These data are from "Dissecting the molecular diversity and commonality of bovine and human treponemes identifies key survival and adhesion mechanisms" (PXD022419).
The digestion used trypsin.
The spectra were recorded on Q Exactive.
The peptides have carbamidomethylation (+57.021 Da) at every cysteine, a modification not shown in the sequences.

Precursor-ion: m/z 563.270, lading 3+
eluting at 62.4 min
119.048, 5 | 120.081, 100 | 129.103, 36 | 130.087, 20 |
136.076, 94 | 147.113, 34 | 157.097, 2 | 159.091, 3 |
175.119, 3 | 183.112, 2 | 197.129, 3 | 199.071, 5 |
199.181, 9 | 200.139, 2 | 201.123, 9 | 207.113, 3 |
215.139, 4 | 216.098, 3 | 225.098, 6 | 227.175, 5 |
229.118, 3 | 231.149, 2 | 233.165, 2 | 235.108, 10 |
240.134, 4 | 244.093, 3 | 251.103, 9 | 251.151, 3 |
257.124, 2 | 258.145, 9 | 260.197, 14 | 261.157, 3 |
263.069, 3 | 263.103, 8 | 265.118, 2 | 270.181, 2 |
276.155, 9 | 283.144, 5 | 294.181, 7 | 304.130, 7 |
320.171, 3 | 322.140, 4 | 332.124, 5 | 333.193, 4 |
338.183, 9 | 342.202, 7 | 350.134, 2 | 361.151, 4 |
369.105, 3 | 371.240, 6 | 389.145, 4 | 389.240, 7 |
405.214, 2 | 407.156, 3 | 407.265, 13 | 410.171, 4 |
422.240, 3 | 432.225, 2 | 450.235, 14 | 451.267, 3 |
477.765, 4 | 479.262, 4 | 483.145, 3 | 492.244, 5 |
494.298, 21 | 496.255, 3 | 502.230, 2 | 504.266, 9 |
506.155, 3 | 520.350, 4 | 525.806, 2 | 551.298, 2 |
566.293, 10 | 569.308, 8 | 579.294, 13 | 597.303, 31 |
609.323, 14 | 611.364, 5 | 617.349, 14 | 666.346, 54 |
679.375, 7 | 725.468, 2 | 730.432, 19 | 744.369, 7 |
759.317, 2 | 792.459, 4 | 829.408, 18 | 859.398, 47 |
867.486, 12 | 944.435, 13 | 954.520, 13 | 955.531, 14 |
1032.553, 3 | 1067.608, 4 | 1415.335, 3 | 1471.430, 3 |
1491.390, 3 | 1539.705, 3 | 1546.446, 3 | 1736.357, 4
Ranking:
#1 KGTYFFDYGN(+0.98)SFLK (confidence 0.99)
Matched intensity: 64%
Cleavages seen: 10 of 13
From protein: Urocanate hydratase (hutU, A0A0B7GRK8)
Annotation:
immonium F: 120.081
y1-H2O: 129.103
y1-NH3: 130.087
immonium Y: 136.076
y1: 147.113
int(SF-CO): 207.113
int(FL-CO): 233.165
int(SF): 235.108
y2: 260.197
int(FL): 261.157
int(FD): 263.103
int(TY): 265.118
int(GTY-H2O): 304.130
int(GTY): 322.140
int(N(+0.98)SF-H2O): 332.124
int(N(+0.98)SF): 350.134
int(GN(+0.98)SF): 407.156
y3: 407.265
int(FFD): 410.171
a4: 422.240
b4-H2O: 432.225
b4: 450.235
y4: 494.298
a5: 569.308
b5-H2O: 579.294
b5: 597.303
y5: 609.323
y6: 666.346
b6: 744.369
y7: 829.408
b7: 859.398
y8: 944.435